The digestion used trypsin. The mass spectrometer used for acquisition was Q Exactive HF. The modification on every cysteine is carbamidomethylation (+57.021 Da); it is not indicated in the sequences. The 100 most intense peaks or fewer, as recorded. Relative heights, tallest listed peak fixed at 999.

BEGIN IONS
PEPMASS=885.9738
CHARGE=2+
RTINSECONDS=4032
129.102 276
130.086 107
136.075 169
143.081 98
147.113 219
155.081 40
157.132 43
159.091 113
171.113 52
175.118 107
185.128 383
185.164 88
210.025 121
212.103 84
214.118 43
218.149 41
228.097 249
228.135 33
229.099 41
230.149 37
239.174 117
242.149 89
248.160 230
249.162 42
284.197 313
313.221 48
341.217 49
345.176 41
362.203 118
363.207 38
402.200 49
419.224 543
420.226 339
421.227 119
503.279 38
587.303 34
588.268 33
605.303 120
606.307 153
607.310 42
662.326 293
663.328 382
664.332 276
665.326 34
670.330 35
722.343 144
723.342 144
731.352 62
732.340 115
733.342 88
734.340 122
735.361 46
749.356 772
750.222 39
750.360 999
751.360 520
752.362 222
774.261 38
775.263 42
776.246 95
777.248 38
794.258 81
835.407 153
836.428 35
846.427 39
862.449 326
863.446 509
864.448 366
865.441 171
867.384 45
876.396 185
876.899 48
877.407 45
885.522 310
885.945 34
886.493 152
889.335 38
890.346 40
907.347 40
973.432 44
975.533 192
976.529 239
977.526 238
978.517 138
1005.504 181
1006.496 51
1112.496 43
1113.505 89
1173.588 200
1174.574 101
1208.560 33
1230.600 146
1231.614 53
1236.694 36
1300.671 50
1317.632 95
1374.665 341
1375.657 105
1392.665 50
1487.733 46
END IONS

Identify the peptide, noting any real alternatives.
IAVIGSGPAGLTCAGDLAK (confidence 99%)

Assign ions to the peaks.
y1	147.113
y2	218.149
y5	503.279
y7	734.340
y8	835.407
y10	1005.504
y12	1173.588
y12 2+	587.303
y13	1230.600
y14	1317.632
y15	1374.665
y16	1487.733
b2	185.128
b3	284.197
y1-H2O	129.102
y1-NH3	130.086
y3-H2O	313.221
y16-H2O 2+	735.361
a2	157.132
int. AGL	242.149
int. AVIG	341.217
y13 M+1	1231.614
y15 M+1	1375.657

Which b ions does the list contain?
b2 and b3.